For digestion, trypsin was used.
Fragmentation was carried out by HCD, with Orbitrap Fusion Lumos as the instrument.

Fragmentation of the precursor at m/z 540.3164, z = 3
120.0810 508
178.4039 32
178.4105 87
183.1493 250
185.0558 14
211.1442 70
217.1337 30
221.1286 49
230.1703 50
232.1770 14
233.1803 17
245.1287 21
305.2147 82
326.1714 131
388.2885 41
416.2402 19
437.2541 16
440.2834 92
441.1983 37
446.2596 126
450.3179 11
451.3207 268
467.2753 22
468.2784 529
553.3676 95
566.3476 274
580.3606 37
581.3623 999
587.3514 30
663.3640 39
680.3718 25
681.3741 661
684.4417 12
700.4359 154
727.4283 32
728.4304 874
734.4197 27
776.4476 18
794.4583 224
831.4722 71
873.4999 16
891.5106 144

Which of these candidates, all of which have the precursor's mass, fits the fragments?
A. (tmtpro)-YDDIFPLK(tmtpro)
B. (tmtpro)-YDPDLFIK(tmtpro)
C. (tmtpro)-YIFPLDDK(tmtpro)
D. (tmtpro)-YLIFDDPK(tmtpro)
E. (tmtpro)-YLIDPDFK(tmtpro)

C = (tmtpro)-YIFPLDDK(tmtpro).

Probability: 0.99
Ion assignments:
| m/z | ion |
|---|---|
| 581.3623 | b2 |
| 728.4304 | b3 |
| 681.3741 | y3 |
| 468.2784 | b1 |
| 120.0810 | imm. F |
| 566.3476 | y2 |
| 451.3207 | y1 |
| 183.1493 | PL-CO internal |
| 794.4583 | y4 |
| 700.4359 | a3 |
| 891.5106 | y5 |
| 326.1714 | PLD internal |
| 446.2596 | y5^2 |
| 553.3676 | a2 |
| 440.2834 | a1 |
| 305.2147 | intact tag |
| 211.1442 | PL internal |
| 663.3640 | y3-H2O |
| 441.1983 | PLDD internal |
| 217.1337 | FP-CO internal |
| 245.1287 | FP internal |
| 776.4476 | y4-H2O |
| 873.4999 | y5-H2O |
| 437.2541 | y5-H2O^2 |